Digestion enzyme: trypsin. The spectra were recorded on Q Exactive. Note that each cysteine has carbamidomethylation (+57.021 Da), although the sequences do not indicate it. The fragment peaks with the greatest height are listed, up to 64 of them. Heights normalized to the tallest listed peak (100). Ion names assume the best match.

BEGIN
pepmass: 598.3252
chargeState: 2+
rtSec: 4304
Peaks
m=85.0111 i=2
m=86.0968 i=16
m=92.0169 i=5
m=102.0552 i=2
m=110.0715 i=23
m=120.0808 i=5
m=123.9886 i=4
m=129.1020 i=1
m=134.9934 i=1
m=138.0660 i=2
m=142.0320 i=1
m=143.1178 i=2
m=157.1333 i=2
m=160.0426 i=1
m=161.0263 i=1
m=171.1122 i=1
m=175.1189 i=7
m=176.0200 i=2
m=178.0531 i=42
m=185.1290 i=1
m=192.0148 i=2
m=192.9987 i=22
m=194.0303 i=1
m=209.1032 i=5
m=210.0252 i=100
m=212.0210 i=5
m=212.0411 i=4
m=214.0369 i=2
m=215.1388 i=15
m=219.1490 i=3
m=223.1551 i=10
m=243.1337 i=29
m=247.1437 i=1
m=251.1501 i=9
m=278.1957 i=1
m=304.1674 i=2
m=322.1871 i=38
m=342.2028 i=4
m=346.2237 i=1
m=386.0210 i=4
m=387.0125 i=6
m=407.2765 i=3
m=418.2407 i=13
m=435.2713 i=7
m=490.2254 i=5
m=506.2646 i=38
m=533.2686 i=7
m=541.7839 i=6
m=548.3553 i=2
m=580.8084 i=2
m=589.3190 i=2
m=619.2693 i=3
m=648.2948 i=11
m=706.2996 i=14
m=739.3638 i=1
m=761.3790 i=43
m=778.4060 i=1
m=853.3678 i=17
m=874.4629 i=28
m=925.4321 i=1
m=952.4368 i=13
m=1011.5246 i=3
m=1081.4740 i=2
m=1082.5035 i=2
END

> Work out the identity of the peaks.
y1 (175.1189), y4 (418.2407), y5 (533.2686), y6 (648.2948), y7 (761.3790), y8 (874.4629), y9 (1011.5246), y9(2+) (506.2646), y10(2+) (541.7839), b2 (185.1290), b3 (322.1871), b4 (435.2713), b5 (548.3553), b7 (778.4060), a2 (157.1333), a4 (407.2765), prec-H2O(2+) (589.3190), int AH (209.1032), int HI-CO (223.1551), int HI (251.1501), int ILD (342.2028), Imm-L/I (86.0968), Imm-H (110.0715)

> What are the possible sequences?
LAHILDDSGVR
Estimated probability: 99%